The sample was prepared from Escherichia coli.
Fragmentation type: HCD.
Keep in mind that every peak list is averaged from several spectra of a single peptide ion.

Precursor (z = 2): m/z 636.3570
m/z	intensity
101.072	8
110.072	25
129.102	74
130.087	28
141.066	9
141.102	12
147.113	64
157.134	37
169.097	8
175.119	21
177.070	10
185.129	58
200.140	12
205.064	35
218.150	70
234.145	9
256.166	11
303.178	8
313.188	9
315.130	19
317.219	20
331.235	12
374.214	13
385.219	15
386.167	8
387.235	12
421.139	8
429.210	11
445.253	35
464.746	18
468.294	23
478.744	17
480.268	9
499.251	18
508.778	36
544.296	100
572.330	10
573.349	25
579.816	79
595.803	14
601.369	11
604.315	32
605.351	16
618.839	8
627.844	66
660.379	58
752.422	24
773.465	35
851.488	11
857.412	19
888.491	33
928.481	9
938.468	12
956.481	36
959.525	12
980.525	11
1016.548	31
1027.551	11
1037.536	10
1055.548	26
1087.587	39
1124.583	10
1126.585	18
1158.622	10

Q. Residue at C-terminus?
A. R, arginine.

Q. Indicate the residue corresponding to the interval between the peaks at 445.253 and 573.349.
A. The observed gap, 128.096, agrees with the residue mass of lysine (K), 128.095.

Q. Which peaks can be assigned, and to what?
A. 175.119: y1 +R | 303.178: y3 +AG | 374.214: y4 +A | 445.253: y5 +A | 573.349: y6 +K | 660.379: y7 +S | 773.465: y8 +I | 387.235: y8++ | 888.491: y9 +D | 959.525: y10 +A | 480.268: y10++ | 1016.548: y11 +G | 508.778: y11++ | 1087.587: y12 +A | 544.296: y12++ | 1158.622: y13 +A | 579.816: y13++ | 185.129: b2 +IA | 256.166: b3 +A | 313.188: b4 +G | 499.251: b6 +AD | 157.134: a2 | 627.844: p-NH3++ | 200.140: internal KA | 315.130: internal AGAD

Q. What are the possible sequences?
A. IAAGADISKAAAGR
Estimated probability: 99%